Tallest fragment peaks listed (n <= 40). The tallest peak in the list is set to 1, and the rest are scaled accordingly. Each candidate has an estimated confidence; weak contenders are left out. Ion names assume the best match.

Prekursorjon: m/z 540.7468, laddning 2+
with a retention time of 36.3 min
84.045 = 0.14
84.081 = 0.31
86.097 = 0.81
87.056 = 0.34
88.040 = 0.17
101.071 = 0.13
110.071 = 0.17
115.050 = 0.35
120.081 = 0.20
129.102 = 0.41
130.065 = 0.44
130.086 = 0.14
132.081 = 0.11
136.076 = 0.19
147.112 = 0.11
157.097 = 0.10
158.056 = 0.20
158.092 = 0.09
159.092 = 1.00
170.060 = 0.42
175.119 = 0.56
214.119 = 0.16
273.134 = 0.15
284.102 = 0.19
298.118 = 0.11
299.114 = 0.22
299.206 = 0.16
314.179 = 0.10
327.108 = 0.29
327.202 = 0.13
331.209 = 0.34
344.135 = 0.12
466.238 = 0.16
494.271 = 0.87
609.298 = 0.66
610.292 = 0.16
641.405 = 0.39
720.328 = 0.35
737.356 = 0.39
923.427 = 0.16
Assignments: 84.045 imm. Q-NH3 | 87.056 imm. N | 88.040 imm. D | 101.071 imm. Q | 129.102 int(GV-CO) | 136.076 imm. Y | 157.097 int(GV) | 158.056 b1+ | 158.092 y1-NH3+ | 159.092 imm. W | 175.119 y1+ | 314.179 y3-NH3+ | 327.108 b2-NH3+ | 331.209 y3+ | 344.135 b2+ | 494.271 y4+ | 609.298 y5+ | 720.328 y6-NH3+ | 737.356 y6+ | 923.427 y7+
Putative peptide: (+43.01)-NWQDYGVR
Estimated probability: 99%
PTMs: carbamylation on the N-terminus
Chemical formula: C47H65N15O15
Bond coverage: 6 of 7
Observed mass: 1079.479 Da
Residues whose order the peaks leave open: G6-V7

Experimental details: Sample: Homo sapiens. Tissue protein digested; peptides fractionated by basic reversed-phase LC into 12 fractions; label-free LC-MS/MS on Q Exactive (data-dependent acquisition), duplicate injections. The proteins were cleaved with trypsin. Fragmentation mode: HCD.